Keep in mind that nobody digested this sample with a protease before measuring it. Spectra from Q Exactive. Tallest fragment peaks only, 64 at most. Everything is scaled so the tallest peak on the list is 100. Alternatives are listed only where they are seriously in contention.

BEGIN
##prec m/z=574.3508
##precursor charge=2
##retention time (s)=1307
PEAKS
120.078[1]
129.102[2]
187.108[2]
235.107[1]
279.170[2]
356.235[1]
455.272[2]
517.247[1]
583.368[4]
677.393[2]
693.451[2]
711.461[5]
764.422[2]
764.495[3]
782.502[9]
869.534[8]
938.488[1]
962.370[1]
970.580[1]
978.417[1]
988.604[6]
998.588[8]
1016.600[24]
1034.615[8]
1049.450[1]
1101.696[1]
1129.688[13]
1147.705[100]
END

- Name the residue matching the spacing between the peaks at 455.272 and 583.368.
  Between the peaks lies a gap of 128.096, matching lysine (K), for which the residue mass is 128.095.

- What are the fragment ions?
  279.170 y2 | 455.272 b4 | 583.368 b5 | 711.461 b6 | 356.235 b6^2 | 782.502 b7 | 869.534 b8 | 1016.600 b9 | 693.451 b6-H2O | 764.495 b7-H2O | 998.588 b9-H2O | 988.604 a9 | 120.078 imm F

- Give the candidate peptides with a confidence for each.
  {"RVAQKKASFL": 0.99}

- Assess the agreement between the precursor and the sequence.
  That is an error of -0.2 ppm, since the calculated m/z is 574.3509.

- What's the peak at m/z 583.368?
  m/z 583.368 represents b5, namely the first 5 residues (RVAQK), charge 1+.